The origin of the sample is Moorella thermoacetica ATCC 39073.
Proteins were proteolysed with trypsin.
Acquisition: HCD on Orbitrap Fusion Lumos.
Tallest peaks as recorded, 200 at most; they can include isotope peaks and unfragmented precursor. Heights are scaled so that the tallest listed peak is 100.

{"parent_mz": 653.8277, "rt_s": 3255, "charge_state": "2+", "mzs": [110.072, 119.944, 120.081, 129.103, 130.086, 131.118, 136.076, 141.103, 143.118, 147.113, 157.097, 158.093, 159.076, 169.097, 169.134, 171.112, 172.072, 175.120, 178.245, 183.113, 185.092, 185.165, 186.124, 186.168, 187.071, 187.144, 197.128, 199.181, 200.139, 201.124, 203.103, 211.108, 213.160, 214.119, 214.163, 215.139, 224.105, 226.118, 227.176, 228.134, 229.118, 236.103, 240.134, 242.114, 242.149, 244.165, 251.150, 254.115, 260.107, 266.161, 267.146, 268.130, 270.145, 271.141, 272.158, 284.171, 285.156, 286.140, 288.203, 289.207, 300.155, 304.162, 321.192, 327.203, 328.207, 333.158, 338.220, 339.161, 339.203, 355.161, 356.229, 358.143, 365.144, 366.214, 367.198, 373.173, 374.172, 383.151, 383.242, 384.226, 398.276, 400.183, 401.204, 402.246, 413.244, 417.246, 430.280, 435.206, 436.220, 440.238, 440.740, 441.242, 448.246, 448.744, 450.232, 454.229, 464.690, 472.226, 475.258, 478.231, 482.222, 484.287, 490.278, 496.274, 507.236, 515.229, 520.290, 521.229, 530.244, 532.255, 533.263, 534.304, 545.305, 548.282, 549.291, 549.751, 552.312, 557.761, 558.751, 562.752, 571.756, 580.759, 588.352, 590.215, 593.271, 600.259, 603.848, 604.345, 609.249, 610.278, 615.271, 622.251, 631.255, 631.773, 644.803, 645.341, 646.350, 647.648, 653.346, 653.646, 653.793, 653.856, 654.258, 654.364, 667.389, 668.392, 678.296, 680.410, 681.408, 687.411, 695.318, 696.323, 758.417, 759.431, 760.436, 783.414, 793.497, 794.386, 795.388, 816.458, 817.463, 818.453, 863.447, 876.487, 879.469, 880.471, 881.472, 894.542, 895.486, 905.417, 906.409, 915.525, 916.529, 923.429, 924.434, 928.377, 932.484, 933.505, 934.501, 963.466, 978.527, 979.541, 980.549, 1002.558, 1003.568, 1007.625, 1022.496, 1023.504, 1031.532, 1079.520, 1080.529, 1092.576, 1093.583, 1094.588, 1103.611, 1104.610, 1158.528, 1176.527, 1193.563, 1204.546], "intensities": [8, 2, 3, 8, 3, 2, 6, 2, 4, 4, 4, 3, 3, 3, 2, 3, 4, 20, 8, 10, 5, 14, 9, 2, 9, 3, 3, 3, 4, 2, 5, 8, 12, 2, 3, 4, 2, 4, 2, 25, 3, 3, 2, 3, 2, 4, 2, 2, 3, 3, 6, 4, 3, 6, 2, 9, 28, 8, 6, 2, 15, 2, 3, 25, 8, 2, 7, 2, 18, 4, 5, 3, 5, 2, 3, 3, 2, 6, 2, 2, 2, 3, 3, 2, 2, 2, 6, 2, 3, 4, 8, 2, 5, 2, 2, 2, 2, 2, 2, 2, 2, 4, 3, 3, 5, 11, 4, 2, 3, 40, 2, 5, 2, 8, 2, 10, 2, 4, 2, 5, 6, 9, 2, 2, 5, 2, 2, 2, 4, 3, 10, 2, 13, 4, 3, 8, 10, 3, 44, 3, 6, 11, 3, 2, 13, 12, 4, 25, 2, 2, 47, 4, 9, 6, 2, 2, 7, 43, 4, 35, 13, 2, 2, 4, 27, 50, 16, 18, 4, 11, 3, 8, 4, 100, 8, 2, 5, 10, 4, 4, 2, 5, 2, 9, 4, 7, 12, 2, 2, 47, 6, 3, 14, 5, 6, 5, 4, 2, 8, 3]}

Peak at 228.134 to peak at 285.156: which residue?
Gap: 57.022 | Match: glycine (G) | Residue mass: 57.021

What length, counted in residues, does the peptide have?
11 amino acid residues.

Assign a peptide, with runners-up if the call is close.
  LNGVEVYPMER, near certain, 99%

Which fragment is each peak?
Imm-Y 136.08; y1-NH3 158.09; y1 175.12; a2 200.14; b2-NH3 211.11; b2 228.13; b3-H2O 267.15; b3-NH3 268.13; internal NGV 271.14; b3 285.16; internal GVE 286.14; y2 304.16; y5-H2O 2+ 339.16; a4 356.23; internal PME 358.14; b4-H2O 366.21; b4-NH3 367.20; b4 384.23; internal NGVE 400.18; y3 435.21; y4-NH3 515.23; y4 532.26; y4 M+1 533.26; y5-NH3 678.30; y5 695.32; y5 M+1 696.32; y6 794.39; y6 M+1 795.39; y7-H2O 905.42; y7-NH3 906.41; y7 923.43; y7 M+1 924.43; y8 1022.50; y8 M+1 1023.50; y9 1079.52; y9 M+1 1080.53; y10-NH3 1176.53; y10 1193.56
Looks chimeric with: TTTSVGLTDALAR, 2+, precursor 653.35. Ions: b2 203.10; y4 430.28; y5 545.31; y6 646.35; y7 759.43; y8 816.46; y9 915.53; y10 1002.56; y11 1103.61